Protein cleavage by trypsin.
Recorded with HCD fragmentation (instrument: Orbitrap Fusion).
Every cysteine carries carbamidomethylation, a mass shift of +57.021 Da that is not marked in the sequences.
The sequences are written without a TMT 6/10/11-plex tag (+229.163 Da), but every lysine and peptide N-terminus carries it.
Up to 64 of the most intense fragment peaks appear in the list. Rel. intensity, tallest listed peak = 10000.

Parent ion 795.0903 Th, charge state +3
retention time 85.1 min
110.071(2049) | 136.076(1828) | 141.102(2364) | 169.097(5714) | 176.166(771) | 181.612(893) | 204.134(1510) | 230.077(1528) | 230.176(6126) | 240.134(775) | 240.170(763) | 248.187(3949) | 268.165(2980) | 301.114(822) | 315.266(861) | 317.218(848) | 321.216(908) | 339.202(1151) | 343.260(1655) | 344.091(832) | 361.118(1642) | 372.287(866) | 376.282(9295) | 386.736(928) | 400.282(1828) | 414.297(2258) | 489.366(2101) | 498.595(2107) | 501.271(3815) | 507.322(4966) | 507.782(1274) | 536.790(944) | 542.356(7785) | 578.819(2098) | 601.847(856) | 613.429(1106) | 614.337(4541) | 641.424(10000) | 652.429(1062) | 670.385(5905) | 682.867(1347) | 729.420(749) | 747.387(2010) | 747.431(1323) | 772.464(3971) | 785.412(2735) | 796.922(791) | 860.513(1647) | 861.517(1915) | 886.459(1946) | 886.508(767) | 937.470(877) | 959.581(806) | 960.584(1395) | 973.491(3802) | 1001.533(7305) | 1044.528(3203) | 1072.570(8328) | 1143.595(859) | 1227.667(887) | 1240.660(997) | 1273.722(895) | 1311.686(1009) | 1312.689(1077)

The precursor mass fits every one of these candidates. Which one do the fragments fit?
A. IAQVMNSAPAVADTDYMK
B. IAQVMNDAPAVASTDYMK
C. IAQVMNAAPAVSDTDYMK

Option B: IAQVMNDAPAVASTDYMK. The number of matched b and y ions is 11 for A, 18 for B and 11 for C.

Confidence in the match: 99%
Fragment ions: immonium Y at 136.076 | int(AP-CO) at 141.102 | int(AP) at 169.097 | int(ND) at 230.077 | int(APA) at 240.134 | int(PAV) at 268.165 | int(NDA) at 301.114 | a1 at 315.266 | int(APAV) at 339.202 | b1 at 343.260 | int(MND) at 361.118 | y1 at 376.282 | b2 at 414.297 | y2 at 507.322 | b3 at 542.356 | a4 at 613.429 | b4 at 641.424 | y3 at 670.385 | y11-H2O(2+) at 682.867 | b5 at 772.464 | y4 at 785.412 | y5 at 886.459 | b6 at 886.508 | y6 at 973.491 | b7 at 1001.533 | y7 at 1044.528 | b8 at 1072.570 | y8 at 1143.595 | b10 at 1240.660 | y10 at 1311.686 | y10 iso1 at 1312.689